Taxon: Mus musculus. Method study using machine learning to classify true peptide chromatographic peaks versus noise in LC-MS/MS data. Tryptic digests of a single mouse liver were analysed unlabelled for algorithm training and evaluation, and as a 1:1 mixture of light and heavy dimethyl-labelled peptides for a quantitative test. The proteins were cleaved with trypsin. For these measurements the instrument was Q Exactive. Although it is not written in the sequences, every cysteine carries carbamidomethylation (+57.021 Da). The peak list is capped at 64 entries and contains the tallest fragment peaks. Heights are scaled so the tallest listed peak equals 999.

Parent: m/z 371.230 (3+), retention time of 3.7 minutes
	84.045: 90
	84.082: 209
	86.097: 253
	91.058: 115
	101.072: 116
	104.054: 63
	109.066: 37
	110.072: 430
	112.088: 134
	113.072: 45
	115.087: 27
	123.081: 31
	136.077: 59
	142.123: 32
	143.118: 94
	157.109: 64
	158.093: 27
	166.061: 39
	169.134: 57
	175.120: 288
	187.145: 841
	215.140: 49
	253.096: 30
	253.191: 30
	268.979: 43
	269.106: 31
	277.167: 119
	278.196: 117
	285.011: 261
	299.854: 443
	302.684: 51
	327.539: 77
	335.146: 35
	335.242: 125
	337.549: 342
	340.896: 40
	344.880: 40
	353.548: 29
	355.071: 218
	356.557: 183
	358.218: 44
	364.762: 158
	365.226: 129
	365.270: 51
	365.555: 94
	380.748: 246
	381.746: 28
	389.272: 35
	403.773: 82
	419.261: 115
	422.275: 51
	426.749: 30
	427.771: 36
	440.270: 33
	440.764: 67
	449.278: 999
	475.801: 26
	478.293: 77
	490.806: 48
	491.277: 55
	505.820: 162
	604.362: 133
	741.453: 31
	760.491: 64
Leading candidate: TLHK[Dimethyl]IK[Dimethyl]CR
Estimated probability: 0.90
Not ruled out: nothing close
Modifications: dimethylation on K4 and dimethylation on K6
Chemical formula: C49H90N16O11S
Share of listed intensity explained: 60%
Protein: START domain-containing protein 10 (Stard10, Q9JMD3)
Location: 64-71
Precursor neutral mass: 1110.668 Da
Order taken from the database: none
Peaks accounted for: 175.120 = y1; 491.277 = y3; 604.362 = y4; 302.684 = y4(2+); 760.491 = y5; 380.748 = y5(2+); 449.278 = y6(2+); 299.854 = y6(3+); 505.820 = y7(2+); 337.549 = y7(3+); 215.140 = b2; 389.272 = b6(2+); 157.109 = y1-18; 158.093 = y1-17; 440.764 = y6-17(2+); 187.145 = a2; 365.226 = precursor-18(3+); 365.555 = precursor-17(3+); 86.097 = imm(L/I); 110.072 = imm(H); 112.088 = imm(R-17)